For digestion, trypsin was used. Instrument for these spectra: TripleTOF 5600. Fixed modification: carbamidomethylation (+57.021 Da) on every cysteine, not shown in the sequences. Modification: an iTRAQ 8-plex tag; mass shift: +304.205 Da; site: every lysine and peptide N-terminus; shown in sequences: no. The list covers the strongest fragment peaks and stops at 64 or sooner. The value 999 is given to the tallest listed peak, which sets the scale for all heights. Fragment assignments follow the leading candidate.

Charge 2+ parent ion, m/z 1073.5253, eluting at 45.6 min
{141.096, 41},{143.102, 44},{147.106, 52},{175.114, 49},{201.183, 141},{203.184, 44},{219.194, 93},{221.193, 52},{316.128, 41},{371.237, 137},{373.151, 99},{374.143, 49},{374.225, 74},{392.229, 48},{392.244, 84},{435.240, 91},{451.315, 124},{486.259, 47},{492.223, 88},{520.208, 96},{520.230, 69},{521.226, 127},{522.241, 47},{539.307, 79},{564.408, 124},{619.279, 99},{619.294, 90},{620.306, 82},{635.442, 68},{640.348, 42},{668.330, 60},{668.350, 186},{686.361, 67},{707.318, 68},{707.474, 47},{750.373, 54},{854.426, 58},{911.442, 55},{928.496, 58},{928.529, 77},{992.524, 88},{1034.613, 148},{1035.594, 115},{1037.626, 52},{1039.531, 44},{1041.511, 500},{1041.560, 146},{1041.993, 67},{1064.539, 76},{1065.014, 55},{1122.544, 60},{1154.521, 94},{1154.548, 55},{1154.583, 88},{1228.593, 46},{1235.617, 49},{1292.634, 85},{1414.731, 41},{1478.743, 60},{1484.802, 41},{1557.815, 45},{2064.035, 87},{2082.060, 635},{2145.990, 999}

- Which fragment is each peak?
  435.240 -> y3 +M[+15.9949]LR | 750.373 -> y6 +SLD | 992.524 -> y8 +IE | 1235.617 -> y10 +QD | 1292.634 -> y11 +G | 392.244 -> b1 +S | 539.307 -> b2 +F | 668.350 -> b3 +E | 854.426 -> b4 +W | 911.442 -> b5 +G | 1039.531 -> b6 +Q | 1154.548 -> b7 +D | 640.348 -> a3 | 1064.539 -> precursor-H2O^2 | 1065.014 -> precursor-NH3^2

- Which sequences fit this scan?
  SFEWGQDIESLDM[+15.9949]LR
Est. probability: 99%
Runners-up: -

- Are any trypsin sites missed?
  No missed sites.

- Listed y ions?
  y3, y6, y8, y10 and y11.